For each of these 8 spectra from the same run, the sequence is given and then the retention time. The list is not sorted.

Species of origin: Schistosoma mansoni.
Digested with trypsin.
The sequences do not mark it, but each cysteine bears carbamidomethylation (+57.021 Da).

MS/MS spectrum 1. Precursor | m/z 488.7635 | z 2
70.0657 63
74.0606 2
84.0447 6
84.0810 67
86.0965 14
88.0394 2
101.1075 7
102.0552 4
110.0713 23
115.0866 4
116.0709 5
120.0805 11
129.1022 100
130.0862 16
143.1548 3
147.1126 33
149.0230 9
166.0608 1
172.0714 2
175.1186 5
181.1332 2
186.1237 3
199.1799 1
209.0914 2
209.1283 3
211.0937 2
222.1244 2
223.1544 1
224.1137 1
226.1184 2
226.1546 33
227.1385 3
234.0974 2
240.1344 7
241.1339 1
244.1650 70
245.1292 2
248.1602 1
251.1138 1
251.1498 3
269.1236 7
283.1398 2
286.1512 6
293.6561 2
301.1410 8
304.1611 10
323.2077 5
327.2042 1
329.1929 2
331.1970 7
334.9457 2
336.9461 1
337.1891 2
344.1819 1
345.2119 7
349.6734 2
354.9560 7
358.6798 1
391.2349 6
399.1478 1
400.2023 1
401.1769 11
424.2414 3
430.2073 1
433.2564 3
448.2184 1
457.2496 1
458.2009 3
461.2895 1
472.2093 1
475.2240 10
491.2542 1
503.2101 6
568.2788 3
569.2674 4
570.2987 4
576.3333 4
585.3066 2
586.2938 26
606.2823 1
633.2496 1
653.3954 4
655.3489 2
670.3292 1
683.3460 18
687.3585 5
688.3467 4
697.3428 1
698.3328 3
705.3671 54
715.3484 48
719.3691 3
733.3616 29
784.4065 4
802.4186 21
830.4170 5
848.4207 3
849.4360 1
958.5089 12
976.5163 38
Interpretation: ERDGKFPK, firm, 99%
Identified fragments: 70.0657 is Imm-P; 84.0447 is Imm-E-H2O; 84.0810 is Imm-K-NH3; 88.0394 is Imm-D; 101.1075 is Imm-K; 102.0552 is a1; 120.0805 is Imm-F; 129.1022 is y1-H2O; 130.0862 is y1-NH3; 147.1126 is y1; 226.1546 is y2-H2O; 227.1385 is y2-NH3; 244.1650 is y2; 269.1236 is b2-NH3; 286.1512 is b2; 337.1891 is y6-H2O 2+; 391.2349 is y3; 401.1769 is b3; 424.2414 is y7 2+; 430.2073 is a4; 448.2184 is DGKF internal; 457.2496 is RDGK internal; 458.2009 is b4; 568.2788 is b5-H2O; 569.2674 is b5-NH3; 586.2938 is b5; 705.3671 is a6; 715.3484 is b6-H2O; 733.3616 is b6; 802.4186 is a7; 830.4170 is b7; 976.5163 is p
Recorded at 12.7 min

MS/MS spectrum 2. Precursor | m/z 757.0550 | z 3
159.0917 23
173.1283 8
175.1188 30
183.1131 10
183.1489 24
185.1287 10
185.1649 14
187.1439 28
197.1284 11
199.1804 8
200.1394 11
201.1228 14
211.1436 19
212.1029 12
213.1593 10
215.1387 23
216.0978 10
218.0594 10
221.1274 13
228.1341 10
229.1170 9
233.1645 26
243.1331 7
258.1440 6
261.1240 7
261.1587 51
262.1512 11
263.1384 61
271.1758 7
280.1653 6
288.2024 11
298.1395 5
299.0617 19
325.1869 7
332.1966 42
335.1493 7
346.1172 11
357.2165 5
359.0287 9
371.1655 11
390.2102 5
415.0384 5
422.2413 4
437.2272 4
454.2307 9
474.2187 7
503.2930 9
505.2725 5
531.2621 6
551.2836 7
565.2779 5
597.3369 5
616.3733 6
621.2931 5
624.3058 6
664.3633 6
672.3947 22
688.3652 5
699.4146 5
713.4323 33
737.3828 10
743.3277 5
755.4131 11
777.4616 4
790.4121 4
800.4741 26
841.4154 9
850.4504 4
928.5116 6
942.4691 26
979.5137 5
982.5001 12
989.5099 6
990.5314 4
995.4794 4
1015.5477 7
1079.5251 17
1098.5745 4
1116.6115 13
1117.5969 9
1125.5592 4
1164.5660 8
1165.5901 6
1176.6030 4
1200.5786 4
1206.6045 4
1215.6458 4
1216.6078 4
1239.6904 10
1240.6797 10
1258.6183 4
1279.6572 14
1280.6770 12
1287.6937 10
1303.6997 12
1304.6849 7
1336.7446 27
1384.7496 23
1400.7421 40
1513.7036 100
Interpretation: TLGSSM(ox)LFNSVTSQSPLLTNR, firm, 99%
Identified fragments: 175.1188 is y1; 187.1439 is a2; 197.1284 is b2-H2O; 215.1387 is b2; 357.2165 is y6 2+; 390.2102 is y3; 503.2930 is y4; 616.3733 is y5; 713.4323 is y6; 800.4741 is y7; 928.5116 is y8; 1015.5477 is y9; 1098.5745 is y10-H2O; 1116.6115 is y10; 1215.6458 is y11
Recorded at 144.9 min

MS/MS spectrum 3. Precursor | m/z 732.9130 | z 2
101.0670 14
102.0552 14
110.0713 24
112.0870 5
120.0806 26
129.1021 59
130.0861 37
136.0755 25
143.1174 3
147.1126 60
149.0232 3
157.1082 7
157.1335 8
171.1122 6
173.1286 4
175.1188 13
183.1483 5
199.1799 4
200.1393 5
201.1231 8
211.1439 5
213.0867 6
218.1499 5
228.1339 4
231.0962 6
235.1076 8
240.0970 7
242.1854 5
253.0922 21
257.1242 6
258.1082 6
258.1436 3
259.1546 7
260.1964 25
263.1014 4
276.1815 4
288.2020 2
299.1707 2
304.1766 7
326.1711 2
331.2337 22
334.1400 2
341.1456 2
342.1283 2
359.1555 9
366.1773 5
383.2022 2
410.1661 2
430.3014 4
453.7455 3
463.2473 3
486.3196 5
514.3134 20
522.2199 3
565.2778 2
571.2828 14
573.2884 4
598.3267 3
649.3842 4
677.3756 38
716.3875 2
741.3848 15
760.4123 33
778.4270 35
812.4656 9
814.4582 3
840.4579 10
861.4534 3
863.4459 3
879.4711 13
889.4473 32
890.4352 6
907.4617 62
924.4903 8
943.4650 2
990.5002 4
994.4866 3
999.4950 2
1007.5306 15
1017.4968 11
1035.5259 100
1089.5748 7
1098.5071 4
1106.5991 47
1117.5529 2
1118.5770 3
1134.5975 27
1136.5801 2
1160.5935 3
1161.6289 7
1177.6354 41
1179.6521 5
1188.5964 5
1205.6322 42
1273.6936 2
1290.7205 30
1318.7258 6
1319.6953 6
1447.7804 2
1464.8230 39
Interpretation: RFPIYTEQVALK, firm, 99%
Identified fragments: 102.0552 is Imm-E; 112.0870 is Imm-R-NH3; 120.0806 is Imm-F; 129.1021 is y1-H2O; 130.0861 is y1-NH3; 136.0755 is Imm-Y; 143.1174 is VA-CO internal; 147.1126 is y1; 171.1122 is VA internal; 183.1483 is PI-CO internal; 200.1393 is QV-CO internal; 211.1439 is PI internal; 213.0867 is TE-H2O internal; 228.1339 is QV internal; 231.0962 is TE internal; 240.0970 is EQ-H2O internal; 242.1854 is y2-H2O; 258.1082 is EQ internal; 260.1964 is y2; 276.1815 is a2; 299.1707 is QVA internal; 304.1766 is b2; 331.2337 is y3; 341.1456 is TEQ-H2O internal; 359.1555 is TEQ internal; 430.3014 is y4; 486.3196 is a4; 514.3134 is b4; 522.2199 is YTEQ internal; 649.3842 is a5; 677.3756 is b5; 760.4123 is b6-H2O; 778.4270 is b6; 879.4711 is a7; 889.4473 is b7-H2O; 890.4352 is b7-NH3; 907.4617 is b7; 1007.5306 is a8; 1035.5259 is b8; 1106.5991 is a9; 1134.5975 is b9; 1177.6354 is a10; 1188.5964 is b10-NH3; 1205.6322 is b10; 1290.7205 is a11; 1318.7258 is b11; 1464.8230 is p
Recorded at 88.5 min

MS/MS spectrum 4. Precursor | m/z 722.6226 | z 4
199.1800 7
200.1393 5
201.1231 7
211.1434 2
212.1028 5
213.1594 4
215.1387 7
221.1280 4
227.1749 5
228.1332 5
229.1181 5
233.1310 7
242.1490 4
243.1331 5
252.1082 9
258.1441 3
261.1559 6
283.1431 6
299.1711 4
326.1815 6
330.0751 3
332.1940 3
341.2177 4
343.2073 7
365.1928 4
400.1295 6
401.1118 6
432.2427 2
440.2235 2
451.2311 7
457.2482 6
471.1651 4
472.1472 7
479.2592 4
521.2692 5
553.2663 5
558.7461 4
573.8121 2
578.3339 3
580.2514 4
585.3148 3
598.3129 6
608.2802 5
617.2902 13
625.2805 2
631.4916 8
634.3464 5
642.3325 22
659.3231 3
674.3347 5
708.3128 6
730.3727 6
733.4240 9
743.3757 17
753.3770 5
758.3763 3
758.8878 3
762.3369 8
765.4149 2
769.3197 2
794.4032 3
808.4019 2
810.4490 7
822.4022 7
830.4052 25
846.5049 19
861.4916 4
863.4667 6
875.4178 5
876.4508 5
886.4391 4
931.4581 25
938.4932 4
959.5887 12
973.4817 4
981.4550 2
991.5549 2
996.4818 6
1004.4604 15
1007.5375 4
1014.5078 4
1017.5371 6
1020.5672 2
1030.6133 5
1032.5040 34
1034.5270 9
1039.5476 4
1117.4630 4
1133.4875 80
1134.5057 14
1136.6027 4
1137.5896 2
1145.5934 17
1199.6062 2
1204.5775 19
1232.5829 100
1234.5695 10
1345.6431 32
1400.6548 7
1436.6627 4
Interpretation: NHIMEHLEEVILGQVLTTSTGQNPAR, firm, 99%
Identified fragments: 199.1800 is IL-CO internal; 200.1393 is QV-CO internal; 201.1231 is EV-CO internal; 212.1028 is NP internal; 213.1594 is VI internal; 215.1387 is LT internal; 227.1749 is IL internal; 228.1332 is QV internal; 229.1181 is EV internal; 243.1331 is LE internal; 252.1082 is b2; 299.1711 is LGQ internal; 326.1815 is y3-NH3; 341.2177 is QVL internal; 343.2073 is y3; 365.1928 is b3; 440.2235 is y4-NH3; 457.2482 is y4; 558.7461 is b9-NH3 2+; 585.3148 is y5; 608.2802 is b10-NH3 2+; 625.2805 is b5; 642.3325 is y6; 743.3757 is y7; 758.3763 is b13 2+; 762.3369 is b6; 822.4022 is b14 2+; 830.4052 is y8; 875.4178 is b7; 931.4581 is y9; 1004.4604 is b8; 1014.5078 is y10-H2O; 1032.5040 is y10; 1133.4875 is b9; 1145.5934 is y11; 1204.5775 is a10; 1232.5829 is b10; 1345.6431 is b11
Recorded at 191.5 min

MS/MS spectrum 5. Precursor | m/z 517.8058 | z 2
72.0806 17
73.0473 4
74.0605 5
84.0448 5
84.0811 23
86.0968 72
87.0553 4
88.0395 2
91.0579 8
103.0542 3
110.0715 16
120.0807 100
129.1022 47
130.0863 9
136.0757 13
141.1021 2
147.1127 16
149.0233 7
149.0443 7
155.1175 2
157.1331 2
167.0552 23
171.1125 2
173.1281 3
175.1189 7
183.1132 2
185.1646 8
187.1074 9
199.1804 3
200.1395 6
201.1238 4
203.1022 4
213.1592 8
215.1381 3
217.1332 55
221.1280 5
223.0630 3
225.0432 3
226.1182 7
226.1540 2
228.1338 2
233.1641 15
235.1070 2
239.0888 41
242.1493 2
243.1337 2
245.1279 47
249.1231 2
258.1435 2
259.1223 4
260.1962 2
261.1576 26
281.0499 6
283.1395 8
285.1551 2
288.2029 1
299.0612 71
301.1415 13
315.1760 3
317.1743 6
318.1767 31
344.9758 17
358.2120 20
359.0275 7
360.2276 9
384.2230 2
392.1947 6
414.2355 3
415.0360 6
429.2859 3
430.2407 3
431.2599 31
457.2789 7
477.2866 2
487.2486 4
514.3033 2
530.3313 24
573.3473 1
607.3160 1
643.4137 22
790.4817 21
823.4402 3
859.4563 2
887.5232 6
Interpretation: FPFIVIGNK, firm, 99%
Identified fragments: 72.0806 is Imm-V; 84.0811 is Imm-K-NH3; 86.0968 is Imm-L/I; 87.0553 is Imm-N; 120.0807 is Imm-F; 129.1022 is y1-H2O; 130.0863 is y1-NH3; 147.1127 is y1; 171.1125 is IG internal; 185.1646 is IV-CO internal; 213.1592 is IV internal; 217.1332 is a2; 245.1279 is b2; 261.1576 is y2; 285.1551 is IGN internal; 318.1767 is y3; 358.2120 is PFI internal; 360.2276 is FIV internal; 384.2230 is VIGN internal; 392.1947 is b3; 414.2355 is y4-NH3; 431.2599 is y4; 457.2789 is PFIV internal; 530.3313 is y5; 643.4137 is y6; 790.4817 is y7
Recorded at 123.1 min

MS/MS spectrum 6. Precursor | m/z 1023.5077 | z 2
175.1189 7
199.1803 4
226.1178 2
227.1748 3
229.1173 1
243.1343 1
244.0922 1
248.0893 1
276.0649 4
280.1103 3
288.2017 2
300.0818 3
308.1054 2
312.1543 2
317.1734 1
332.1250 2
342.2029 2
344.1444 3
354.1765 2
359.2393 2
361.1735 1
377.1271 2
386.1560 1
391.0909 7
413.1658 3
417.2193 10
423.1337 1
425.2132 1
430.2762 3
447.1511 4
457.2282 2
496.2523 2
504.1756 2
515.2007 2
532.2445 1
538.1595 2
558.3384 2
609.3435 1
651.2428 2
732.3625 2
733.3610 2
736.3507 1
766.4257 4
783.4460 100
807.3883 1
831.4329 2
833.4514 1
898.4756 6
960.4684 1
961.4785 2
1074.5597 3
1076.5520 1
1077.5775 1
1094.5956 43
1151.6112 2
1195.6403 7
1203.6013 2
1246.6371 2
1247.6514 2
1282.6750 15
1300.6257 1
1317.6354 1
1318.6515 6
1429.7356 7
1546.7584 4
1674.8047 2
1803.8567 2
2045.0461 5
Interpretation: ILDDCFSTPVDPQQAAIR, good, 90%
Identified fragments: 175.1189 is y1; 199.1803 is a2; 226.1178 is PQ internal; 227.1748 is b2; 229.1173 is LD internal; 276.0649 is DC internal; 280.1103 is CF-CO internal; 288.2017 is y2; 308.1054 is CF internal; 312.1543 is PVD internal; 342.2029 is b3; 344.1444 is LDD internal; 354.1765 is PQQ internal; 359.2393 is y3; 391.0909 is DDC internal; 423.1337 is DCF internal; 425.2132 is PQQA internal; 430.2762 is y4; 457.2282 is b4; 496.2523 is PQQAA internal; 504.1756 is LDDC internal; 538.1595 is DDCF internal; 558.3384 is y5; 766.4257 is y7-NH3; 783.4460 is y7; 898.4756 is y8; 1077.5775 is y10-NH3; 1094.5956 is y10; 1195.6403 is y11; 1282.6750 is y12; 1429.7356 is y13
Another precursor seems to contribute: KLEQDINELEVSLDGANR [z=2] - 417.2193 is y4; 532.2445 is y5; 732.3625 is y7; 831.4329 is y8; 960.4684 is y9
Recorded at 124.1 min

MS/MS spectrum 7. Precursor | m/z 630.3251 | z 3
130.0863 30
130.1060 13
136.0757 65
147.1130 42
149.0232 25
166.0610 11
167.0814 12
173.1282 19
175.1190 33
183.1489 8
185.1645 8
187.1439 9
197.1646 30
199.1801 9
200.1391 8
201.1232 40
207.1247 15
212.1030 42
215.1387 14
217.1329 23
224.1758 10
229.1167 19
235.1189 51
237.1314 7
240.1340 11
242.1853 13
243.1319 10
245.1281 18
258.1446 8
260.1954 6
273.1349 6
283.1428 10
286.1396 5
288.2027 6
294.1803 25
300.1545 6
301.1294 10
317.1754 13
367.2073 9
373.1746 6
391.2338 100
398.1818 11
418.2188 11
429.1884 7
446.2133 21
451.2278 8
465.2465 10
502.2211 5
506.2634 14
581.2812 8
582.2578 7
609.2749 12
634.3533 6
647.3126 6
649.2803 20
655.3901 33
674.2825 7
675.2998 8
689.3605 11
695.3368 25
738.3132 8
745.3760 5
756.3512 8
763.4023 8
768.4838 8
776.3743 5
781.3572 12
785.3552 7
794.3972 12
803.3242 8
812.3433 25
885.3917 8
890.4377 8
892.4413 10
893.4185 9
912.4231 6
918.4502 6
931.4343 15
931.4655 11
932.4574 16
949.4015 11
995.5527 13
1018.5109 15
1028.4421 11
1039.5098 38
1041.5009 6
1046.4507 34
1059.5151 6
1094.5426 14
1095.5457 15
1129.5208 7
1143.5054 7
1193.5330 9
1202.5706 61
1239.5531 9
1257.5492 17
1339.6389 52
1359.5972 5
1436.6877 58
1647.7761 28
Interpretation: KIPNPHYFEEKDPFK, firm, 99%
Identified fragments: 130.0863 is y1-NH3; 136.0757 is Imm-Y; 147.1130 is y1; 224.1758 is b2-H2O; 242.1853 is b2; 294.1803 is y2; 373.1746 is EKD internal; 391.2338 is y3; 398.1818 is PHY internal; 446.2133 is PNPH internal; 506.2634 is y4; 609.2749 is PNPHY internal; 634.3533 is y5; 745.3760 is y6-H2O; 756.3512 is PNPHYF internal; 763.4023 is y6; 892.4413 is y7; 1039.5098 is y8; 1202.5706 is y9; 1339.6389 is y10; 1436.6877 is y11; 1647.7761 is y13
Recorded at 77.4 min

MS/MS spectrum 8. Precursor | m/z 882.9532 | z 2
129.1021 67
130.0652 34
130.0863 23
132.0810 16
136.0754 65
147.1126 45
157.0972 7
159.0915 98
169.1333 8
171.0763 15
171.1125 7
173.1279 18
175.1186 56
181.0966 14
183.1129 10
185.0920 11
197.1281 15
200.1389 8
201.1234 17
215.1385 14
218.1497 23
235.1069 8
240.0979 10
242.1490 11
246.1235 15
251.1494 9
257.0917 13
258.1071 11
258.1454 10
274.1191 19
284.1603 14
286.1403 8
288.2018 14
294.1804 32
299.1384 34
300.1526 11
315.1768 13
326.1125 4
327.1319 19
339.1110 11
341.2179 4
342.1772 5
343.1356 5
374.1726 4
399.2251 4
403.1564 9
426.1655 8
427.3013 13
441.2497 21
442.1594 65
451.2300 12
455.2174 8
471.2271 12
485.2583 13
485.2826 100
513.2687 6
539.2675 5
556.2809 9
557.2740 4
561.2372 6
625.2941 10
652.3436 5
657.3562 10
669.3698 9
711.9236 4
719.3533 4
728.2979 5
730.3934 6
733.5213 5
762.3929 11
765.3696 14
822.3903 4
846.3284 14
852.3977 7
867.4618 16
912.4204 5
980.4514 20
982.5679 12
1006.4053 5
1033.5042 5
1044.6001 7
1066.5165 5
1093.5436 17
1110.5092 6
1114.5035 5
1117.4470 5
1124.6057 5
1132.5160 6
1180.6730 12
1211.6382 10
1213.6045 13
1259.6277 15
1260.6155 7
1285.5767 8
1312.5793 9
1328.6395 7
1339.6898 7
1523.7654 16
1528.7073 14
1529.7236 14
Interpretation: QLVM(ox)ALLQHDDPNVR, firm, 99%
Identified fragments: 175.1186 is y1; 242.1490 is b2; 341.2179 is b3; 471.2271 is b4-NH3; 485.2826 is y4; 762.3929 is y13 2+; 852.3977 is y7; 980.4514 is y8; 1093.5436 is y9; 1260.6155 is y11-NH3; 1523.7654 is y13
Recorded at 90.9 min